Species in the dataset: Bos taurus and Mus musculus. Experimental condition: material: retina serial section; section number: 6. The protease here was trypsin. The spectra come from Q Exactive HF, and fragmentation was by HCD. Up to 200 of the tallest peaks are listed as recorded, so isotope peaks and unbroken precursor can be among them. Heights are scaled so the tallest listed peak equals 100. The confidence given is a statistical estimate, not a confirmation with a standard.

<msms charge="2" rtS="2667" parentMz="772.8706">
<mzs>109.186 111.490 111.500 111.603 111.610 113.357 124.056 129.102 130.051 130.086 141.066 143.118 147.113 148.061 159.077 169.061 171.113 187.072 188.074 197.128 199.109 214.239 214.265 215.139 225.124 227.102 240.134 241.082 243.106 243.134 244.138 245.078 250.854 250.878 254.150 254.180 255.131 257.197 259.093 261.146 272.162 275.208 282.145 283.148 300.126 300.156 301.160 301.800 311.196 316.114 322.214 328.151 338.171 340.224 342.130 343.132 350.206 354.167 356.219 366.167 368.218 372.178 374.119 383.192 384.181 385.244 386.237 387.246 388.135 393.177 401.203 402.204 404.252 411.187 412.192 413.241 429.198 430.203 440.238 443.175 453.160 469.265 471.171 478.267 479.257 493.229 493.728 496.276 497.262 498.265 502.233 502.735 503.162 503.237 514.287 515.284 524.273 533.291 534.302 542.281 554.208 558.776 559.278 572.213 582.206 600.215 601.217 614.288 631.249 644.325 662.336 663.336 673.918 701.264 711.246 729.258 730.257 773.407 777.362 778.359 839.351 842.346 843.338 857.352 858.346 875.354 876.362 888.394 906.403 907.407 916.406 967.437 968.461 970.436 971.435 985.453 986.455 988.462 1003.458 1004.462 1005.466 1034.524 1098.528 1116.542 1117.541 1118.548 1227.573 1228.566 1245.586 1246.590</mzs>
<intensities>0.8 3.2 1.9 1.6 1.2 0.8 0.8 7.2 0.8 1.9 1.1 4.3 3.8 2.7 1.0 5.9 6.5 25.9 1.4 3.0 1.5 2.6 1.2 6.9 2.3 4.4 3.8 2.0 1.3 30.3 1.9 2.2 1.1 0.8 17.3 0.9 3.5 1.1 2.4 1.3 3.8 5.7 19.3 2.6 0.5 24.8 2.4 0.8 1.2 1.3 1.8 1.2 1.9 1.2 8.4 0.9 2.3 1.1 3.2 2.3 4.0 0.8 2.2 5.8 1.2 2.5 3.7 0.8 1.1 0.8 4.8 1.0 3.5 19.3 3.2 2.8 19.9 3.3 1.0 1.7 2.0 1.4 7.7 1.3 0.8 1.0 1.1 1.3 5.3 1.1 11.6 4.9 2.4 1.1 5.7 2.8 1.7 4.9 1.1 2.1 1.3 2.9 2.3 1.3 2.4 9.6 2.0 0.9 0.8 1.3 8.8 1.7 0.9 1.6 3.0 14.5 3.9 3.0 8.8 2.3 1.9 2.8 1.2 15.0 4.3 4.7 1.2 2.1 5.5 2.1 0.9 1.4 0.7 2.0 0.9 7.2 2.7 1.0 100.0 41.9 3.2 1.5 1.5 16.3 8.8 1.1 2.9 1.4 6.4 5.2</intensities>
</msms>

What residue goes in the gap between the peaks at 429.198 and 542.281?
Gap: 113.083 | Match: leucine or isoleucine (L/I) | Residue mass: 113.084

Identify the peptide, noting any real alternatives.
1) EGLELPEDEEEKK [99%]

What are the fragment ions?
y1 (147.113), y2 (275.208), y3 (404.252), y4 (533.291), y5 (662.336), y6 (777.362), y7 (906.403), y8 (1003.458), y8++ (502.233), y9 (1116.542), y9++ (558.776), y10 (1245.586), b2 (187.072), b3 (300.156), b4 (429.198), b5 (542.281), y1-H2O (129.102), y1-NH3 (130.086), y2-H2O (257.197), y3-H2O (386.237), y4-H2O (515.284), y5-H2O (644.325), y7-H2O (888.394), y8-H2O (985.453), y8-H2O++ (493.229), y9-H2O (1098.528), y10-H2O (1227.573), y10-H2O++ (614.288), b2-H2O (169.061), b3-H2O (282.145), b4-H2O (411.187), b5-H2O (524.273), a2 (159.077), a3 (272.162), a4 (401.203), a5 (514.287), int. GL-CO (143.118), int. GL (171.113), int. PE-CO (199.109), int. LE-CO (215.139), int. LE-H2O (225.124), int. PE (227.102), int. EE-H2O (241.082), int. LE (243.134), int. ED (245.078), int. EE (259.093), int. PED (342.130), int. LEL (356.219), int. EDE (374.119), int. EEE (388.135), int. GLEL (413.241), int. PEDE (471.171), int. EDEE (503.162), int. PEDEE (600.215), int. PEDEEE (729.258), b2 iso1 (188.074), int. LE iso1 (244.138), b3-H2O iso1 (283.148), b3 iso1 (301.160), int. PED iso1 (343.132), a4 iso1 (402.204), b4-H2O iso1 (412.192), b4 iso1 (430.203), y8-H2O++ iso1 (493.728), y8++ iso1 (502.735), y8++ iso2 (503.237), y9++ iso1 (559.278), int. PEDEE iso1 (601.217), y5 iso1 (663.336), int. PEDEEE iso1 (730.257), y6 iso1 (778.359), y7 iso1 (907.407), y8-H2O iso1 (986.455), y8 iso1 (1004.462), y8 iso2 (1005.466), y9 iso1 (1117.541), y9 iso2 (1118.548), y10-H2O iso1 (1228.566), y10 iso1 (1246.590)